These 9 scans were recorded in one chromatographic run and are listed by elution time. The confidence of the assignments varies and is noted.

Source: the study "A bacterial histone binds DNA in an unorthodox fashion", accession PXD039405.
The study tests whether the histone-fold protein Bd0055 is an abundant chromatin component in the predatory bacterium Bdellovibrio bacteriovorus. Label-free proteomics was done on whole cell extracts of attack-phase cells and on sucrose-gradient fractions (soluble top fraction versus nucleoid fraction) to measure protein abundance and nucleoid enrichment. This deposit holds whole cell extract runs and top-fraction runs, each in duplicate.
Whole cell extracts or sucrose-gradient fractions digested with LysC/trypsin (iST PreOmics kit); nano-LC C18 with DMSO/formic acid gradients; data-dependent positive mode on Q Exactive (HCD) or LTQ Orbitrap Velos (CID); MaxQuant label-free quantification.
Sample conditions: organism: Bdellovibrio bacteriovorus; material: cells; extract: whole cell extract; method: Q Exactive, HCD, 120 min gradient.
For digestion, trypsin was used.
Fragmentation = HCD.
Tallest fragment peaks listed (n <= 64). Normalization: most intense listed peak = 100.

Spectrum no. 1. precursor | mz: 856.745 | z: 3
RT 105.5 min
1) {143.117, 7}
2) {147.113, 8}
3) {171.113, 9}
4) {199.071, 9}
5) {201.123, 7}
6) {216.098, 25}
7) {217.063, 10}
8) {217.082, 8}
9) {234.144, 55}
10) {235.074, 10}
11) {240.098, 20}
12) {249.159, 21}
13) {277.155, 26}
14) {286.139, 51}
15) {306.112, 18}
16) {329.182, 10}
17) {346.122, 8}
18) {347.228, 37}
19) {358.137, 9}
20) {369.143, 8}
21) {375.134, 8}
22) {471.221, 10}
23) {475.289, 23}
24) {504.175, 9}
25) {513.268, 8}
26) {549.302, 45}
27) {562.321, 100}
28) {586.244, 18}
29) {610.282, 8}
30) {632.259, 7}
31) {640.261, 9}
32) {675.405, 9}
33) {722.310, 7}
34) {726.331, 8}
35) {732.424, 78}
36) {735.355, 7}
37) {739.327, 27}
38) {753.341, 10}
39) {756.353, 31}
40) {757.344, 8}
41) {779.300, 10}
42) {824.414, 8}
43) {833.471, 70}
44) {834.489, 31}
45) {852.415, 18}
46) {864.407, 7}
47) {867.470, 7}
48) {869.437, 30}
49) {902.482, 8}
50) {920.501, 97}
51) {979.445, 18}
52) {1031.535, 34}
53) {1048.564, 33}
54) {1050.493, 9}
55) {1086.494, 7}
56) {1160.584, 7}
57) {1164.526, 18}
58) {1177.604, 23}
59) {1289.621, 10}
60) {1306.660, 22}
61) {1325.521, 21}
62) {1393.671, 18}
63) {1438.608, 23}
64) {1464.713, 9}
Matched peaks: 147.113 -> y1+; 234.144 -> y2+; 347.228 -> y3+; 475.289 -> y4+; 562.321 -> y5+; 675.405 -> y6+; 732.424 -> y7+; 833.471 -> y8+; 920.501 -> y9+; 1048.564 -> y10+; 1177.604 -> y11+; 1306.660 -> y12+; 1393.671 -> y13+; 1464.713 -> y14+; 171.113 -> b2+; 286.139 -> b3+; 513.268 -> b5+; 756.353 -> b7+; 869.437 -> b8+; 902.482 -> y9-H2O+; 1031.535 -> y10-NH3+; 1160.584 -> y11-NH3+; 1289.621 -> y12-NH3+; 610.282 -> b6-NH3+; 739.327 -> b7-NH3+; 852.415 -> b8-NH3+; 143.117 -> a2+; 199.071 -> internal SE-H2O; 201.123 -> internal IS; 216.098 -> internal QS; 217.063 -> internal SM[Oxidation]-H2O; 217.082 -> internal SE; 235.074 -> internal SM[Oxidation]; 306.112 -> internal SM[Oxidation]A; 329.182 -> internal ISQ; 346.122 -> internal SEE; 358.137 -> internal NNE; 471.221 -> internal LNNE
Sequence: VADLNNEISM[Oxidation]ASEEQSTGISQISK isolated at M+1
Probability: 99%
Next best: none
Cleavages seen: 19 of 23
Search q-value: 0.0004
Protein: McpB (mcpB, Q6URI6)

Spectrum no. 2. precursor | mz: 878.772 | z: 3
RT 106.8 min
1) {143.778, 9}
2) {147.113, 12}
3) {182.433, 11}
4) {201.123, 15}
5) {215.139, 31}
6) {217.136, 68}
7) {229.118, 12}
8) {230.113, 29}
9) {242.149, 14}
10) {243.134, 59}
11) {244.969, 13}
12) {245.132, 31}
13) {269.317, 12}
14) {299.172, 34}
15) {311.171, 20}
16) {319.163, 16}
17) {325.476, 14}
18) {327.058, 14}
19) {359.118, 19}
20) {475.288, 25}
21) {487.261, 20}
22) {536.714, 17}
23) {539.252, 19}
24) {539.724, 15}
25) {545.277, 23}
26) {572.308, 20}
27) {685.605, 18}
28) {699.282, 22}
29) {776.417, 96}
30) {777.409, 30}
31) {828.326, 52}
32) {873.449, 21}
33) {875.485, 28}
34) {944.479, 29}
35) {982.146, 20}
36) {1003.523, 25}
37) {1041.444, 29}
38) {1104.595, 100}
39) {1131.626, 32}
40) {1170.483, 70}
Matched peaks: 147.113 -> y1+; 475.288 -> y5+; 776.417 -> y8+; 875.485 -> y9+; 1104.595 -> y11+; 545.277 -> b5+; 873.449 -> b8+; 944.479 -> b9+; 230.113 -> internal TAG; 299.172 -> internal AQV; 359.118 -> internal AGN[Deamidated]D
Sequence: YPANVVTQAGN[Deamidated]DAQVTQVSDVTAGVK isolated at M+1
Probability: 65%
Next best: YPANVVTQAGNDAQ[Deamidated]VTQVSDVTAGVK isolated at M+1 [20%]
Protein: EF-hand domain-containing protein (B9G79_05675, A0A1Z3N6J7)

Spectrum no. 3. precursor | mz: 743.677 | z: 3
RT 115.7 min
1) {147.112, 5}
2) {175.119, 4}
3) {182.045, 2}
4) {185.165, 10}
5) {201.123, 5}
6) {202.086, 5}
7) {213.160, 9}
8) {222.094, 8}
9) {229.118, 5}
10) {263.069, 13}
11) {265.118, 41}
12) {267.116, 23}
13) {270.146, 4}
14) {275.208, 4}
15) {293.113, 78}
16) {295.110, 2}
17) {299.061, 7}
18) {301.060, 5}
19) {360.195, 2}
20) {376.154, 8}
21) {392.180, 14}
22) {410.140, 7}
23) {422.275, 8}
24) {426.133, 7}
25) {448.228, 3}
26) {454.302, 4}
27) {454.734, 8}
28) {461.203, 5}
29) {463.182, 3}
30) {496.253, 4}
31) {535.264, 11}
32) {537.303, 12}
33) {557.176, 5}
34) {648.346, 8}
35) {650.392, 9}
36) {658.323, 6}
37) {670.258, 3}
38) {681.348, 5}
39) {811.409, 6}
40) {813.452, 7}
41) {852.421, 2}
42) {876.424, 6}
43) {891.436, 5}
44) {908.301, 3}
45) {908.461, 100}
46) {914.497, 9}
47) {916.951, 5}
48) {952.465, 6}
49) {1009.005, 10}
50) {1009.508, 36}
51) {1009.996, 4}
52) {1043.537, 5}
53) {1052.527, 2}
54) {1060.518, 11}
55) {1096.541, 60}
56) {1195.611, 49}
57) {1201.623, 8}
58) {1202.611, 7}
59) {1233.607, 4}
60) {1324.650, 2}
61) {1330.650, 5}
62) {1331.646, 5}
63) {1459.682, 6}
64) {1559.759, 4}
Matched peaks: 147.112 -> y1+; 275.208 -> y2+; 422.275 -> y3+; 537.303 -> y4+; 650.392 -> y5+; 813.452 -> y6+; 914.497 -> y7+; 1043.537 -> y8+; 1201.623 -> y10+; 1330.650 -> y11+; 1459.682 -> y12+; 295.110 -> b2+; 410.140 -> b3+; 557.176 -> b4+; 670.258 -> b5+; 267.116 -> a2+; 1331.646 -> y11+ isotope
Sequence: MYDM[Oxidation]IVEEGTETYLDFKK isolated at M+1
Probability: 45%
Next best: MYDM[Oxidation]IVEEGTETYIDFKK isolated at M+1 [45%]
The sequence fits with Ile and with Leu.

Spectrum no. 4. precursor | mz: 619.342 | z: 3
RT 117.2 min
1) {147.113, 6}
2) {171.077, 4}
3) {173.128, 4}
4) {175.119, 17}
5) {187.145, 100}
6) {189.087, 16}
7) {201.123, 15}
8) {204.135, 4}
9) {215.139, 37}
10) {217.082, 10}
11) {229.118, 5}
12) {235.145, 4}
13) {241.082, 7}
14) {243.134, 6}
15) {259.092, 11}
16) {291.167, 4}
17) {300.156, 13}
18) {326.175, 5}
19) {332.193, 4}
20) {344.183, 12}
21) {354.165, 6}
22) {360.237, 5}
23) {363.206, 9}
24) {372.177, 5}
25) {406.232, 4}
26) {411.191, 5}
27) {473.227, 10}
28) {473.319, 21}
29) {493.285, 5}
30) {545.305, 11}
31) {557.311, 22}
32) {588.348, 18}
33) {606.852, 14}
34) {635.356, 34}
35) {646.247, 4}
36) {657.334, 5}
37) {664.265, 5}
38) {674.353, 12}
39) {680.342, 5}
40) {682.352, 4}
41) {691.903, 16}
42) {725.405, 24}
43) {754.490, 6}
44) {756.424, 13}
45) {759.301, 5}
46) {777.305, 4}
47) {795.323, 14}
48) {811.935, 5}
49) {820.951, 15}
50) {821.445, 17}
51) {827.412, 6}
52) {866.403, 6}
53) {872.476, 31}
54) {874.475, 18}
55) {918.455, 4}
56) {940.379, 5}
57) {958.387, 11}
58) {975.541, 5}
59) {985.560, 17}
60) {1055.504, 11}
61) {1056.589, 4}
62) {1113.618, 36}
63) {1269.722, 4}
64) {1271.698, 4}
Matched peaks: 175.119 -> y1+; 360.237 -> y3+; 473.319 -> y4+; 588.348 -> y5+; 725.405 -> y6+; 363.206 -> y6++; 872.476 -> y7+; 985.560 -> y8+; 493.285 -> y8++; 1056.589 -> y9+; 1113.618 -> y10+; 557.311 -> y10++; 606.852 -> y11++; 1269.722 -> y12+; 635.356 -> y12++; 691.903 -> y13++; 756.424 -> y14++; 820.951 -> y15++; 215.139 -> b2+; 344.183 -> b3+; 473.227 -> b4+; 811.935 -> y15-H2O++; 326.175 -> b3-H2O+; 187.145 -> a2+; 201.123 -> internal DI-CO; 229.118 -> internal DI; 241.082 -> internal EE-H2O; 243.134 -> internal LE; 259.092 -> internal EE; 300.156 -> internal ELG; 354.165 -> internal LEE-H2O; 372.177 -> internal LEE
Sequence: TLEELGVGALFHDIGKR isolated at M+1
Probability: 99%
Next best: none
Cleavages seen: 14 of 16
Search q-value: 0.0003

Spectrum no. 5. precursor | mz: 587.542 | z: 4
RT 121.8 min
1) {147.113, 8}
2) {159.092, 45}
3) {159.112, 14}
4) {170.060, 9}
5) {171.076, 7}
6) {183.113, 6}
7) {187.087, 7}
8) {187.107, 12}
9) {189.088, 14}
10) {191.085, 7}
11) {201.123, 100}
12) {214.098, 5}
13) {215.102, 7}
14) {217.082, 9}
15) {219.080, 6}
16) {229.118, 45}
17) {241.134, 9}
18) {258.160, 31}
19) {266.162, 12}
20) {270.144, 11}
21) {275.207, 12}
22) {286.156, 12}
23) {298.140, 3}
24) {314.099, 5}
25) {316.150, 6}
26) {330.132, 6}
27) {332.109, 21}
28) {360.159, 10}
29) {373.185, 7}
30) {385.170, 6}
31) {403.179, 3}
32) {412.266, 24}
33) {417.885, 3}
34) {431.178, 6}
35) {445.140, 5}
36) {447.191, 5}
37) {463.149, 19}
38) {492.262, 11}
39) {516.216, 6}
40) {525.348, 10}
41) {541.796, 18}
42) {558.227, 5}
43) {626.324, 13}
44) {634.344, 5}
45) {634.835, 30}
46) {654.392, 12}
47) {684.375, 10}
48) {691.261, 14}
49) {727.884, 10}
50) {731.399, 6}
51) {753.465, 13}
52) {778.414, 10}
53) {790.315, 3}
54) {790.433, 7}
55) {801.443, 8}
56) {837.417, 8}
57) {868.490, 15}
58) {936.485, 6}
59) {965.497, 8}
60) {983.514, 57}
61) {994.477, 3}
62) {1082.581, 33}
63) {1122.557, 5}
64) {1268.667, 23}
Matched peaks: 147.113 -> y1+; 275.207 -> y2+; 412.266 -> y3+; 525.348 -> y4+; 654.392 -> y5+; 753.465 -> y6+; 868.490 -> y7+; 983.514 -> y8+; 492.262 -> y8++; 1082.581 -> y9+; 541.796 -> y9++; 1268.667 -> y10+; 634.835 -> y10++; 684.375 -> y11++; 727.884 -> y12++; 778.414 -> y13++; 229.118 -> b2+; 360.159 -> b3+; 447.191 -> b4+; 691.261 -> b6+; 965.497 -> y8-H2O+; 626.324 -> y10-NH3++; 558.227 -> b5-H2O+; 201.123 -> a2+; 159.112 -> internal SV-CO; 171.076 -> internal TS-H2O; 187.107 -> internal SV; 189.088 -> internal TS; 191.085 -> internal MS-CO; 215.102 -> internal DV; 217.082 -> internal SE; 219.080 -> internal MS; 258.160 -> internal VW-CO; 266.162 -> internal HK; 286.156 -> internal VW; 298.140 -> internal DVT-H2O; 314.099 -> internal SED-H2O; 316.150 -> internal DVT; 330.132 -> internal VDD; 332.109 -> internal SED; 373.185 -> internal SVW; 431.178 -> internal SEDV; 463.149 -> internal MSED; 159.092 -> imm W
Sequence: DLMSEDVTSVWVDDVEIHKK isolated at M+2
Probability: 99%
Next best: none
Cleavages seen: 17 of 19
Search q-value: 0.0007
Protein: Ribonuclease G (B9G79_00465, A0A1Z3N3T9)

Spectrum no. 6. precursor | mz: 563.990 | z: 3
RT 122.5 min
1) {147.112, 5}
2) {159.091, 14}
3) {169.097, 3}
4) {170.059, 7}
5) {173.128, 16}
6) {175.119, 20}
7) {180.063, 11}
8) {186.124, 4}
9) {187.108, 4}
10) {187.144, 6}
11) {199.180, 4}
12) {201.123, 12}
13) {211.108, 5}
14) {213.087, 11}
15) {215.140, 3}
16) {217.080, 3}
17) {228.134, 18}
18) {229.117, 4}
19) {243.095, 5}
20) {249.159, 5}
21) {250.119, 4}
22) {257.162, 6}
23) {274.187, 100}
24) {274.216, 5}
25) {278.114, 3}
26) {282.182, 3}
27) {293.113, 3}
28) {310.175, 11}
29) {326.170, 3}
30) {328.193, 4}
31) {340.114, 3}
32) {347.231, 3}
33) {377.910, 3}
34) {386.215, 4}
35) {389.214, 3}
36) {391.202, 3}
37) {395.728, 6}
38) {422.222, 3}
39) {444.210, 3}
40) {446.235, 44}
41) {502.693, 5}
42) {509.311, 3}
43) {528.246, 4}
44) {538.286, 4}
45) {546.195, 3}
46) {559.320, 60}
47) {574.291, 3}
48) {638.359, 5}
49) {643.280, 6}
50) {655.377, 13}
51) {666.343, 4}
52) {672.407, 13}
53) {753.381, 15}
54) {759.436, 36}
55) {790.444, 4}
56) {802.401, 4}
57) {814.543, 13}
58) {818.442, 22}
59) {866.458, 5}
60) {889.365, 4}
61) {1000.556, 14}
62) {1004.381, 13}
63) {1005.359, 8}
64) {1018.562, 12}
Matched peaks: 175.119 -> y1+; 274.187 -> y2+; 389.214 -> y3+; 446.235 -> y4+; 559.320 -> y5+; 672.407 -> y6+; 759.436 -> y7+; 228.134 -> b2+; 655.377 -> b5+; 328.193 -> b5++; 818.442 -> b6+; 1018.562 -> b8+; 257.162 -> y2-NH3+; 211.108 -> b2-NH3+; 509.311 -> b4-NH3+; 790.444 -> a6+; 173.128 -> internal LS-CO; 201.123 -> internal LS; 293.113 -> internal EY
Sequence: VQLK[Carbamidomethyl]EYLSLIGDVR
Probability: 70%
Next best: none

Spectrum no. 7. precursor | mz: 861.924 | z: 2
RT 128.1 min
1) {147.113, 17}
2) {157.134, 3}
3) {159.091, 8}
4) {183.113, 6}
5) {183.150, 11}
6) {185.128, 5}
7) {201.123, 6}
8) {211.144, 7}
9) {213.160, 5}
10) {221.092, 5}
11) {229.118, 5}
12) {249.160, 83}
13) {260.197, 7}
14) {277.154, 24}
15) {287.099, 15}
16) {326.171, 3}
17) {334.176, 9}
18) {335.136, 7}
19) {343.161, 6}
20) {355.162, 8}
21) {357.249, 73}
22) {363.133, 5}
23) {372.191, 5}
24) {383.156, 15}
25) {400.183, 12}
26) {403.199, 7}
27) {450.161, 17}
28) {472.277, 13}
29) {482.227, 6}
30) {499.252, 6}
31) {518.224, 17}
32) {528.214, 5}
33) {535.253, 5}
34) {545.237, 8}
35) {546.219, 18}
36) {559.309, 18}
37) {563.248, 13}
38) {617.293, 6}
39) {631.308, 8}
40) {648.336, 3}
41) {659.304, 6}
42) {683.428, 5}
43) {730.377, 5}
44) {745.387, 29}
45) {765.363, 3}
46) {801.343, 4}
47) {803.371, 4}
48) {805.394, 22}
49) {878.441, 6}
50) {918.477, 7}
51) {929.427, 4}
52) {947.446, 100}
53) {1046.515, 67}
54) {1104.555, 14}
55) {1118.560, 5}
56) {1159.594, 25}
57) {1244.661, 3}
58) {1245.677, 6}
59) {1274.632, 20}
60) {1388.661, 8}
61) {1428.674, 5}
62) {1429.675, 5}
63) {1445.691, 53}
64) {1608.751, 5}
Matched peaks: 147.113 -> y1+; 260.197 -> y2+; 357.249 -> y3+; 472.277 -> y4+; 559.309 -> y5+; 745.387 -> y6+; 947.446 -> y8+; 1046.515 -> y9+; 1159.594 -> y10+; 1274.632 -> y11+; 1388.661 -> y12+; 1445.691 -> y13+; 1608.751 -> y14+; 277.154 -> b2+; 334.176 -> b3+; 563.248 -> b5+; 1428.674 -> y13-NH3+; 545.237 -> b5-H2O+; 546.219 -> b5-NH3+; 659.304 -> b6-NH3+; 249.160 -> a2+; 535.253 -> a5+; 183.150 -> internal PL-CO; 201.123 -> internal DL-CO; 211.144 -> internal PL; 213.160 -> internal LV; 221.092 -> internal YG; 229.118 -> internal DL; 287.099 -> internal GND; 326.171 -> internal DPL; 335.136 -> internal YGN; 343.161 -> internal NDL; 400.183 -> internal GNDL; 450.161 -> internal YGND; 159.091 -> imm W; 1429.675 -> y13-NH3+ isotope
Sequence: LYGNDLVSDWSDPLK isolated at M+1
Probability: 99%
Next best: none
Cleavages seen: 13 of 14
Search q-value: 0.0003
Protein: FecR protein domain-containing protein (Bd3031, Q6MIW4)

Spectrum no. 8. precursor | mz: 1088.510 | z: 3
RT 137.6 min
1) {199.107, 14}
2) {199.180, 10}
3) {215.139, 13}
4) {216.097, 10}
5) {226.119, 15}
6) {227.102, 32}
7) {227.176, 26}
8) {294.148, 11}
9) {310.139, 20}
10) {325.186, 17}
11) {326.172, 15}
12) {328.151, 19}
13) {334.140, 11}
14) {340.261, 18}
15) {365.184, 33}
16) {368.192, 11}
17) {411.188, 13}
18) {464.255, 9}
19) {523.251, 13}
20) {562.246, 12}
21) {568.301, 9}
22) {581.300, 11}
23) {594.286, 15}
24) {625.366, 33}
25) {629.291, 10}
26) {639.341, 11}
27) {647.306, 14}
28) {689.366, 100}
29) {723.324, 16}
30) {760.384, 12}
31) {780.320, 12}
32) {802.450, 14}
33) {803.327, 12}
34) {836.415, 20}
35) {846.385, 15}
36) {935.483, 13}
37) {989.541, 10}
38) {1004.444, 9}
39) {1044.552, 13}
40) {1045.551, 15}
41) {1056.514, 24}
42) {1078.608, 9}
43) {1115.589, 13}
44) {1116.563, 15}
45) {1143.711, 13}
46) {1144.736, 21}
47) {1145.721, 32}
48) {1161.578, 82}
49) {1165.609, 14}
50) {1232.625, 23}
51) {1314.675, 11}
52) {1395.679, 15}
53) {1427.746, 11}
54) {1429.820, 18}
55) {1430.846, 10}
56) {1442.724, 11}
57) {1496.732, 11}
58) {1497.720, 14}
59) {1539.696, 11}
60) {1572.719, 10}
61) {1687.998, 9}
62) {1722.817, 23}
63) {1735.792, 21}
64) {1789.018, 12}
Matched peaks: 523.251 -> y4+; 594.286 -> y5+; 723.324 -> y6+; 836.415 -> y7+; 935.483 -> y8+; 1161.578 -> y10+; 581.300 -> y10++; 1232.625 -> y11+; 1395.679 -> y12+; 1496.732 -> y13+; 1722.817 -> y15+; 647.306 -> b6+; 760.384 -> b7+; 1539.696 -> b14+; 411.188 -> b4-H2O+; 629.291 -> b6-H2O+; 215.139 -> a2+; 310.139 -> internal PET-H2O; 326.172 -> internal PEV; 328.151 -> internal PET; 334.140 -> internal ADF; 568.301 -> internal PEVLE
Sequence: ELADFALGESQTNYPETYAPEVLEAFDNK isolated at M+2
Probability: 90%
Next best: none
Cleavages seen: 12 of 28
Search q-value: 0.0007
Protein: NADPH-dependent 7-cyano-7-deazaguanine reductase (queF, Q6MRJ2)

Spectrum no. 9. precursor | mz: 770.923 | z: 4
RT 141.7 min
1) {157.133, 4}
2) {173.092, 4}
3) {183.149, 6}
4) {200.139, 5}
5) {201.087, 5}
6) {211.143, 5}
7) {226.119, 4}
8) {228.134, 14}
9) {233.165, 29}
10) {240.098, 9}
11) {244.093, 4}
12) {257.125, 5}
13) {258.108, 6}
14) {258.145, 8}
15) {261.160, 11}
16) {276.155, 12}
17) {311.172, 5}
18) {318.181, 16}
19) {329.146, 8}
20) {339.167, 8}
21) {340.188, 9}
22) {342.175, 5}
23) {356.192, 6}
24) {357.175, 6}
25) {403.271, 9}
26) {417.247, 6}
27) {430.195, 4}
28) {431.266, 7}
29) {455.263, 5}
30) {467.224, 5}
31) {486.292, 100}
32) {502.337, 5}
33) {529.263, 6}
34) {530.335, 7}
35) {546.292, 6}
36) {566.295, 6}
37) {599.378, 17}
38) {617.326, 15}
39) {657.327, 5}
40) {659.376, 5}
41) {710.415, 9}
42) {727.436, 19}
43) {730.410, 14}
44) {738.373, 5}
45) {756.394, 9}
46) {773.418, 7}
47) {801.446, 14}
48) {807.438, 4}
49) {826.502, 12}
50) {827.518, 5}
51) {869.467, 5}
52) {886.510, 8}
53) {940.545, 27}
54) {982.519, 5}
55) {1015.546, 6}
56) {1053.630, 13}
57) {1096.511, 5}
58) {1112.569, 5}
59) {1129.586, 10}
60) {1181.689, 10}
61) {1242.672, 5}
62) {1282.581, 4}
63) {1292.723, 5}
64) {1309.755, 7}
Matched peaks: 276.155 -> y2+; 486.292 -> y4+; 599.378 -> y5+; 727.436 -> y6+; 826.502 -> y7+; 940.545 -> y8+; 1053.630 -> y9+; 1181.689 -> y10+; 1309.755 -> y11+; 261.160 -> b2+; 318.181 -> b3+; 431.266 -> b4+; 530.335 -> b5+; 659.376 -> b6+; 773.418 -> b7+; 886.510 -> b8+; 1015.546 -> b9+; 1129.586 -> b10+; 1242.672 -> b11+; 258.145 -> y2-H2O+; 710.415 -> y6-NH3+; 1292.723 -> y11-NH3+; 756.394 -> b7-NH3+; 1112.569 -> b10-NH3+; 233.165 -> a2+; 403.271 -> a4+; 502.337 -> a5+; 173.092 -> internal TA; 183.149 -> internal IP-CO; 200.139 -> internal NL-CO; 201.087 -> internal AE; 211.143 -> internal IP; 228.134 -> internal NL; 240.098 -> internal EQ-H2O; 244.093 -> internal EN; 257.125 -> internal QQ; 258.108 -> internal EQ; 329.146 -> internal AEQ; 339.167 -> internal ENL-H2O; 340.188 -> internal PIE; 342.175 -> internal NVQ; 356.192 -> internal QVQ; 357.175 -> internal ENL; 430.195 -> internal TAEQ; 455.263 -> internal QLNV
Sequence: FIGLVENLENLTAEQVQQLNVQIPIEK isolated at M+1
Probability: 98%
Next best: none
Cleavages seen: 19 of 26
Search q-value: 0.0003
Protein: 2-methylcitrate dehydratase (B9G79_06770, A0A1Z3N741)